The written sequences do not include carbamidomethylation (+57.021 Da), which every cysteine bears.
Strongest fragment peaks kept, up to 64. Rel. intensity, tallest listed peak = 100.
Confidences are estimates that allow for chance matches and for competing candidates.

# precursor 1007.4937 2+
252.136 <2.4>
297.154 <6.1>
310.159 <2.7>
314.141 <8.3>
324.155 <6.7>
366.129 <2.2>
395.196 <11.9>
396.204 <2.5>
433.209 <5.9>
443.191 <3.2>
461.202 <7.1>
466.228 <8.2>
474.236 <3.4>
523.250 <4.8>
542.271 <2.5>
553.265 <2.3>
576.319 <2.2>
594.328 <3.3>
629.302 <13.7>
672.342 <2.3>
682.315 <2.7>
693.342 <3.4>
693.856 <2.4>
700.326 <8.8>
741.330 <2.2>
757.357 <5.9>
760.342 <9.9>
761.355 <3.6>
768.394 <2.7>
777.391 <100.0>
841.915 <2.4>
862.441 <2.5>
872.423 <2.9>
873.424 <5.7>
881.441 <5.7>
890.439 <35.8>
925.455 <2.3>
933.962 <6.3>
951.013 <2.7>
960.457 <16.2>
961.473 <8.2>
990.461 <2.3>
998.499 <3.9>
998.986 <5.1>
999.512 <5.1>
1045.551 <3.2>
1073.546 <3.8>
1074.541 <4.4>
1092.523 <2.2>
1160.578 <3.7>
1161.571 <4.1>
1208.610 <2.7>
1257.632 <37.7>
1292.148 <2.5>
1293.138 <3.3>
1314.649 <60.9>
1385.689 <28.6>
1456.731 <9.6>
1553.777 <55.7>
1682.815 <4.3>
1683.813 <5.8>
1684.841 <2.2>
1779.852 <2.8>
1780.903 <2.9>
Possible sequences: {"FSPEPAAGPSLSIMSFGYR": "99%"}
Chemical formula: C92H136N22O27S | Precursor mass error: +3.1 ppm | Backbone bonds with an ion: 15 of 18 | Protein match: Nucleotide-binding protein MXAN_6564 (MXAN_6564, Q1CY37) | Location: 157-175 | Protein's organism: Myxococcus xanthus | Order not shown by the fragments: F16-R19
Ions assigned:
m/z 777.391: y(15)^2
m/z 1314.649: y(12)
m/z 1553.777: y(15)
m/z 1257.632: y(11)
m/z 890.439: y(17)^2
m/z 1385.689: b(14)
m/z 960.457: y(8)
m/z 629.302: b(6)
m/z 760.342: y(6)
m/z 1456.731: y(14)
m/z 700.326: b(7)
m/z 466.228: int(PEPAA)
m/z 461.202: b(4)
m/z 324.155: int(PEP)
m/z 933.962: y(18)^2
m/z 297.154: int(PAAG)
m/z 757.357: b(8)
m/z 433.209: a(4)
m/z 1683.813: y(16) M+1
m/z 873.424: y(7)
m/z 881.441: y(17)-18^2
m/z 998.986: parent-17^2
m/z 523.250: int(PEPAAG)
m/z 1074.541: y(9) M+1
m/z 1682.815: y(16)
m/z 998.499: parent-18^2
m/z 1073.546: y(9)
m/z 1160.578: y(10)
m/z 693.342: y(13)^2
m/z 443.191: b(4)-18
m/z 1779.852: y(17)
m/z 768.394: y(15)-18^2
m/z 682.315: b(7)-18
m/z 542.271: y(4)
m/z 841.915: y(16)^2
m/z 925.455: y(18)-17^2

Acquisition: Taxonomy: Myxococcus xanthus. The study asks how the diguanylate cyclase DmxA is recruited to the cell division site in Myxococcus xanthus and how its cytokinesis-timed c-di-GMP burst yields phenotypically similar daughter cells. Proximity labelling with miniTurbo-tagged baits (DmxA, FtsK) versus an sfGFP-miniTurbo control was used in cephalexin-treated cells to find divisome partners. Cells with biotin 100 µM and cephalexin 35 µg/ml for 4 h; RIPA lysis, streptavidin bead enrichment, on-bead trypsin digest, C18 desalting; nanoLC C18 40 min gradient, Orbitrap Exploris 480, data-dependent acquisition. The sample: material: cells; treatment: biotin 100 µM and cephalexin 35 µg/ml; time: 4 h; medium: 1% CTT liquid medium; extract: streptavidin enrichment of biotinylated proteins, on-bead tryptic digest. Protein cleavage by trypsin. Instrument: Orbitrap Exploris 480; fragmentation: HCD.